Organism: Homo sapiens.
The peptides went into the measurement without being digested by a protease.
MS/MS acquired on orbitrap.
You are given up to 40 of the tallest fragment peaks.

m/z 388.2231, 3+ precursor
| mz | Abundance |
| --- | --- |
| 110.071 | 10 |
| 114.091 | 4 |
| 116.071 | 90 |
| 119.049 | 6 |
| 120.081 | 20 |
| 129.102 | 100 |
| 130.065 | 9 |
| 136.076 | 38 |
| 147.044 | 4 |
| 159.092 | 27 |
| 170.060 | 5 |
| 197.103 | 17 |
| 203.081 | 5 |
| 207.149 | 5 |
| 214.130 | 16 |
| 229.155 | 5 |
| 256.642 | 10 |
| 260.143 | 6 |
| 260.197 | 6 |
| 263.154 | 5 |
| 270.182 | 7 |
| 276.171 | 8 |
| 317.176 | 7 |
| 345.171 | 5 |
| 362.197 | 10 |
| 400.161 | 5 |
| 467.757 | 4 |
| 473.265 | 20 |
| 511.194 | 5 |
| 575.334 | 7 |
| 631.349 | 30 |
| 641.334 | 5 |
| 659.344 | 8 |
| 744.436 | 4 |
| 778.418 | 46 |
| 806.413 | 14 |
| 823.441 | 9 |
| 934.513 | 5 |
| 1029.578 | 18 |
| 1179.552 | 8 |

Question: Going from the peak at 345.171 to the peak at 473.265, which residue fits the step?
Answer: The gap equals 128.094 and corresponds to lysine (K), which has a residue mass of 128.095.

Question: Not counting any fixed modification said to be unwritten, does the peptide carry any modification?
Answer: The answer is no.

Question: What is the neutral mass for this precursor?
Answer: Subtract 1.00728 from the m/z and multiply the result by 3: 1161.647 Da.

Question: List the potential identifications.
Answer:
#1 GRMKWFKLP - firm

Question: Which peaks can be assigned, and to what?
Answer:
y1	116.071
y2	229.155
b2	214.130
b3	345.171
b4	473.265
b5	659.344
b6	806.413
b7	934.513
b7++	467.757
b2-NH3	197.103
b5-H2O	641.334
b8-H2O	1029.578
a3	317.176
a5	631.349
a6	778.418
MK internal	260.143
FK internal	276.171
WFKL internal	575.334
F immonium	120.081
W immonium	159.092

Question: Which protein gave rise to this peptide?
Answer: Aquaporin-9 (AQP9, O43315), residues 95 to 103.

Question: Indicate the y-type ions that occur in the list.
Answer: y1 and y2.